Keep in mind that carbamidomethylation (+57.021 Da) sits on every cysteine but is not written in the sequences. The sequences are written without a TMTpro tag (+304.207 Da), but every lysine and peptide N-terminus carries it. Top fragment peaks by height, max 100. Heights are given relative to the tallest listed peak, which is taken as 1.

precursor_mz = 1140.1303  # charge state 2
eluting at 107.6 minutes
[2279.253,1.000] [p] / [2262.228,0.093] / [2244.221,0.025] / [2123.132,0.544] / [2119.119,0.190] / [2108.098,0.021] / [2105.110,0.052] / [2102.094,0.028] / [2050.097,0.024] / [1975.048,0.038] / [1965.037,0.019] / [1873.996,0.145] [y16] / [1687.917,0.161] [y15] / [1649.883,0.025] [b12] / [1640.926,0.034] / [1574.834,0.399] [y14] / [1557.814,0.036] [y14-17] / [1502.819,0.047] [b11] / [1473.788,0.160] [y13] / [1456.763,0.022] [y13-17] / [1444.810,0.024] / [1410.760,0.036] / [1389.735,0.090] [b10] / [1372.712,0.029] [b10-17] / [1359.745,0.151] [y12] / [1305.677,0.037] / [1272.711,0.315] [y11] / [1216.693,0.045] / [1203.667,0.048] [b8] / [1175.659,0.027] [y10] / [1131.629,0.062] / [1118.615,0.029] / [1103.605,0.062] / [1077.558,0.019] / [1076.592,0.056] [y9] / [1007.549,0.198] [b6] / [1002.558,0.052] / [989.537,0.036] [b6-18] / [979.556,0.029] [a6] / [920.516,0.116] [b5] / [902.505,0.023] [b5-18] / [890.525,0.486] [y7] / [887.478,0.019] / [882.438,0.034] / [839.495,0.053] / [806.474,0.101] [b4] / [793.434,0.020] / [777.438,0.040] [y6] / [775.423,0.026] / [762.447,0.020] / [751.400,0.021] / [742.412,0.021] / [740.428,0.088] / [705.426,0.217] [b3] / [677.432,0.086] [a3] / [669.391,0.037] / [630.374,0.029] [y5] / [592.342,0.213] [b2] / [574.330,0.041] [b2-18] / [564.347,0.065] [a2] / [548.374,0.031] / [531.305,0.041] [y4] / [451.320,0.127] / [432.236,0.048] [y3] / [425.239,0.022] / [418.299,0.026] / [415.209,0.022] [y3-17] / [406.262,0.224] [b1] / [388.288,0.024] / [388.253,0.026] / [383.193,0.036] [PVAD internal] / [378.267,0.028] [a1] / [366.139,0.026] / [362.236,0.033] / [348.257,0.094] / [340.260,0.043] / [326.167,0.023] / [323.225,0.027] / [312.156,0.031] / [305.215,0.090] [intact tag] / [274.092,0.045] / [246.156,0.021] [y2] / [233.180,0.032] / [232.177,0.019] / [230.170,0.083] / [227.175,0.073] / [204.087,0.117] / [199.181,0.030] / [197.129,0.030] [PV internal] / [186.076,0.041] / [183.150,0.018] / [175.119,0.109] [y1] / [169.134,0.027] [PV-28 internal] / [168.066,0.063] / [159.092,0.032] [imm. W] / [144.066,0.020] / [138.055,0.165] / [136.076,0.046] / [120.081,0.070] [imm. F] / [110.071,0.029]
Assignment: TWITNSPVADLFVVWAR
Match confidence: 99%
Matched intensity: 63% | Cleavages seen: 15 of 16 | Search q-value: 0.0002 | Neutral mass: 2278.246 Da | Order taken from the database: A9-D10

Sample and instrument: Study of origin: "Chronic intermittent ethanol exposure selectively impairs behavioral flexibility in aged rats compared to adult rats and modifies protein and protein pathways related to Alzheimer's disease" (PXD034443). The sample is from Rattus norvegicus. Experimental condition: material: hippocampus; time: young adult (8 weeks old at start); tmt mix: ethanol gavage and water gavage rats; fraction: 1. Protease used: trypsin. Recorded on Q Exactive HF.